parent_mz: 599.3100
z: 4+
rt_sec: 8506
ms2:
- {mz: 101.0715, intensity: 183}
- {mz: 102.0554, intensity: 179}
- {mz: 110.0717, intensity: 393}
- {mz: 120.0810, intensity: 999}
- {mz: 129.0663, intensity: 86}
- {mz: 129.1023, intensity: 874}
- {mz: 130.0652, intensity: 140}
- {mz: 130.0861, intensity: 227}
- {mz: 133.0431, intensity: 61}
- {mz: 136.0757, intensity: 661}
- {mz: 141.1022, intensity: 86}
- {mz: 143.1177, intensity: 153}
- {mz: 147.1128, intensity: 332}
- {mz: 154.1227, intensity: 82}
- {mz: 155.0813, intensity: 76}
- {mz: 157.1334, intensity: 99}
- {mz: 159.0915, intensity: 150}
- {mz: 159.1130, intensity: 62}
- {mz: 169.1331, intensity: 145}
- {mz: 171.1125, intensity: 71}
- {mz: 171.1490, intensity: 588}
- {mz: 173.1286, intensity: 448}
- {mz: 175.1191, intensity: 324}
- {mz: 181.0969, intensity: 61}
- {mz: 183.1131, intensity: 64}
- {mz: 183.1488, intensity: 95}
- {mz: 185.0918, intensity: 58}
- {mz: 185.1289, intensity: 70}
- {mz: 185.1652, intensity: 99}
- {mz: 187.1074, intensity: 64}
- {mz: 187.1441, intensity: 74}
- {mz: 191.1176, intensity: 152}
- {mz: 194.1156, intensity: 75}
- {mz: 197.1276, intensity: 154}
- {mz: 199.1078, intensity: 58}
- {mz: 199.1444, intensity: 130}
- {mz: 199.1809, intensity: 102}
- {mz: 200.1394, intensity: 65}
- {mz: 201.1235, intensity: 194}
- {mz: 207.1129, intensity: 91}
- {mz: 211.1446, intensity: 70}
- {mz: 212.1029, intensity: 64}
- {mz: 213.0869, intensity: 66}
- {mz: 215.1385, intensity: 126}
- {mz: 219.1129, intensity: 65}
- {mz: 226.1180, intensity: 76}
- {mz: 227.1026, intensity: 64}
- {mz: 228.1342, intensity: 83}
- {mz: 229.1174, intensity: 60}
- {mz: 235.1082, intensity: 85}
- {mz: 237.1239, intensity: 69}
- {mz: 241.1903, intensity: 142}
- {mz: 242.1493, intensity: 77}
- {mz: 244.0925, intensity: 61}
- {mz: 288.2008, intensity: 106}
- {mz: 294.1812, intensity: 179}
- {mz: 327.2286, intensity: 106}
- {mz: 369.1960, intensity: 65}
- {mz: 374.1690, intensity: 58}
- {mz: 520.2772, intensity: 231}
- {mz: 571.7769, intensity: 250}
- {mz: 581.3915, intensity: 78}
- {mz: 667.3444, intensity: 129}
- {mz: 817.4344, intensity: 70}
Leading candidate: VVQDTYQIMKVEGHVFPEFK - 0.90
PTMs: none | Theoretical neutral mass: 2393.2090 Da | Mass error: +0.8 ppm | Matched intensity: 50% | Measured neutral mass: 2393.211 Da | Order not shown by the fragments: Q3-V15, P17-E18
Explained peaks:
101.0715,imm(Q)
102.0554,imm(E)
110.0717,imm(H)
120.0810,imm(F)
129.1023,y1-H2O
130.0861,y1-NH3
136.0757,imm(Y)
147.1128,y1
171.1490,a2
199.1444,b2
294.1812,y2
374.1690,internal FPE
520.2772,y4
667.3444,y5

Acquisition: The specimen is from Homo sapiens. Conditions of this sample: material: peripheral blood mononuclear cells; treatment: inflammatory stimulation plus dexamethasone; extract: cytoplasmic proteins. The protease here was trypsin. These are HCD spectra.